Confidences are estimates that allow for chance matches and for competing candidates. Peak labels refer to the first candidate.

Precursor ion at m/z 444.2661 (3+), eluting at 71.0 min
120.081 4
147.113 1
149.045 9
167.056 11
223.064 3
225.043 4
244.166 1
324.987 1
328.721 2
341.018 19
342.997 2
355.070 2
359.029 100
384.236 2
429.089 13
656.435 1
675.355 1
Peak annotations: F immonium at 120.081, b3+ at 384.236, y6++ at 328.721, b6+ at 675.355, y1+ at 147.113, y6+ at 656.435
Top hit: RQVFSGPVVTLK 90%
Mods: none | Molecular formula: C61H103N17O16 | Theoretical neutral mass: 1329.7769 Da | Precursor mass error: -0.3 ppm | Bonds covered: 3 of 11 | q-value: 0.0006 | Measured neutral mass: 1329.776 Da

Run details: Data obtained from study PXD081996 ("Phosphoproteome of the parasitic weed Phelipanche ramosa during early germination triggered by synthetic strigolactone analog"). Recorded for this sample: organism: Phelipanche ramosa; material: seeds. Digestion of the proteins employed trypsin. Instrument = Orbitrap Exploris 240; fragmentation = HCD.